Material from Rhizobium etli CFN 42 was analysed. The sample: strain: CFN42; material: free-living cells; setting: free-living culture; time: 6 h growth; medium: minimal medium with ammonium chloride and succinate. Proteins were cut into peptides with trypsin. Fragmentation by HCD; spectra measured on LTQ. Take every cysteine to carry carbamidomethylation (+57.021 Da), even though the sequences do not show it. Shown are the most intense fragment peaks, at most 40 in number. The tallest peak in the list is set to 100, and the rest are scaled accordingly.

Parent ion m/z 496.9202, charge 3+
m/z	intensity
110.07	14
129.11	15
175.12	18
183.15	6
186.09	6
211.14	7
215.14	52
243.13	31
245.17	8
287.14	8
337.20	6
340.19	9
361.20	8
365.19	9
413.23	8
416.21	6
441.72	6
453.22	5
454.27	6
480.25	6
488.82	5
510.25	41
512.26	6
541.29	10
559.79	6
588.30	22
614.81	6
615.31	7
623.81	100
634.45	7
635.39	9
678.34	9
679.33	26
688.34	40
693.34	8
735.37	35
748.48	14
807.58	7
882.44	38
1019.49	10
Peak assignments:
y11 2+	623.81
a2	215.14
y8 2+	510.25
y12 2+	688.34
y7	882.44
y6	735.37
b2	243.13
y12-H2O 2+	679.33
y10 2+	588.30
y1	175.12
immonium H	110.07
y4	541.29
y8	1019.49
int AGVH	365.19
y5	678.34
y3	413.23
y11-NH3 2+	615.31
y7 2+	441.72
y9 2+	559.79
y11-H2O 2+	614.81
y11 3+	416.21
Likeliest peptide: LEAGVHFGHQTHR
Conf.: 0.99
Precursor mass error: +0.4 ppm
Bond coverage: 11 of 12
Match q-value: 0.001
Protein: Small ribosomal subunit protein uS2 (rpsB, Q2K8Y7)
Protein positions: 12-24
Protein's organism: Rhizobium etli
Measured neutral mass: 1487.739 Da
Cleavage: one end was not made by the enzyme
Order not shown by the fragments: T11-H12